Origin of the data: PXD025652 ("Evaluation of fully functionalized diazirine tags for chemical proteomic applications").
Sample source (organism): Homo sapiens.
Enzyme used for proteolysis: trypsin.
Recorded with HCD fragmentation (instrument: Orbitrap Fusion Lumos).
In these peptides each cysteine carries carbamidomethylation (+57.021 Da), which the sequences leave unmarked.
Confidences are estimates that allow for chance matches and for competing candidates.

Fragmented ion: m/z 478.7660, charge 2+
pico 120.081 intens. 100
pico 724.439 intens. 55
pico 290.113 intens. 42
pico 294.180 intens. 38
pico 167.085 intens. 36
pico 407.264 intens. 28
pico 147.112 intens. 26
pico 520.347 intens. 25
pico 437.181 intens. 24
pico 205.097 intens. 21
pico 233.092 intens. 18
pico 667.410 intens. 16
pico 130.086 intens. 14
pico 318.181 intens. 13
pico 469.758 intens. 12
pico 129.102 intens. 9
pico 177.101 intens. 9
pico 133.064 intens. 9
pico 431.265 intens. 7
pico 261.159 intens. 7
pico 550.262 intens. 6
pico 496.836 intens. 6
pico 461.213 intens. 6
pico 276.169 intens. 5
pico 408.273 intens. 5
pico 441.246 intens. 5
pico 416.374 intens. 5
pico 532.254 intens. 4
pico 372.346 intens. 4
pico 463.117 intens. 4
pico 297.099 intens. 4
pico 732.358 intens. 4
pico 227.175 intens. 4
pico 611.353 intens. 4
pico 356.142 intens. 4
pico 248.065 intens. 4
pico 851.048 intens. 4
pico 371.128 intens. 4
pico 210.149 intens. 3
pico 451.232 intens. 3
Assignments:
* 147.11 = y(1)
* 294.18 = y(2)
* 407.26 = y(3)
* 520.35 = y(4)
* 667.41 = y(5)
* 724.44 = y(6)
* 233.09 = b(2)
* 290.11 = b(3)
* 437.18 = b(4)
* 550.26 = b(5)
* 129.10 = y(1)-H2O
* 130.09 = y(1)-NH3
* 276.17 = y(2)-H2O
* 532.25 = b(5)-H2O
* 205.10 = a(2)
* 469.76 = parent-H2O^2+
* 227.18 = int IL
* 261.16 = int FI
* 318.18 = int GFI
* 431.27 = int GFIL
* 120.08 = imm F
Sequence: [Formyl]-GFGFILFK
How sure: 0.90
Mods: formylation on the N-terminus | Chemical formula: C50H69N9O10 | Share of listed intensity explained: 79% | Bonds covered: 6 of 7 | Protein's organism: Homo sapiens | Measured neutral mass: 955.517 Da | Order not fixed by the main ion series: G1-F2